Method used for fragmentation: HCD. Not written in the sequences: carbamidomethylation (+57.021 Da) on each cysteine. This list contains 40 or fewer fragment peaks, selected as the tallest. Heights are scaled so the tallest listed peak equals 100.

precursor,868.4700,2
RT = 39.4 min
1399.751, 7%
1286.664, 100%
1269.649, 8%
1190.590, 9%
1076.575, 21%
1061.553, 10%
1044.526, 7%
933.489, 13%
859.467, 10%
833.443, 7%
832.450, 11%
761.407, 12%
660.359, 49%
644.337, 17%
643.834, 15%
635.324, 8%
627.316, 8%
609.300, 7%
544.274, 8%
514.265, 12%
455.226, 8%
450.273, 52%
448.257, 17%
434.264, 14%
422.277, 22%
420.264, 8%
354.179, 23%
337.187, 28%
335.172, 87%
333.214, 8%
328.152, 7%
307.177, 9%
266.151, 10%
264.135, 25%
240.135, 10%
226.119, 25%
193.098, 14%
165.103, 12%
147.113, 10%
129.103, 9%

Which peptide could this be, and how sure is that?
PPAALPQQTATPETSVK
Confidence: secure

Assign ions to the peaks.
y1-H2O at 129.10, y1 at 147.11, internal-PQ at 226.12, internal-PAA at 240.14, b3 at 266.15, internal-TPE at 328.15, y3 at 333.21, b4 at 337.19, internal-PQQ at 354.18, a5 at 422.28, y4 at 434.26, b5 at 450.27, internal-PQQT at 455.23, internal-PQQTAT at 627.32, y12-NH3^2 at 635.32, y12^2 at 643.83, y12^2 13C at 644.34, y6 at 660.36, y7 at 761.41, y8 at 832.45, precursor-H2O^2 at 859.47, y9 at 933.49, y10-NH3 at 1044.53, y10 at 1061.55, b11 at 1076.58, y12-NH3 at 1269.65, y12 at 1286.66, y13 at 1399.75

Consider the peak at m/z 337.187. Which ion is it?
At m/z 337.187: b4, corresponding to the first 4 residues (PPAA), charge 1+.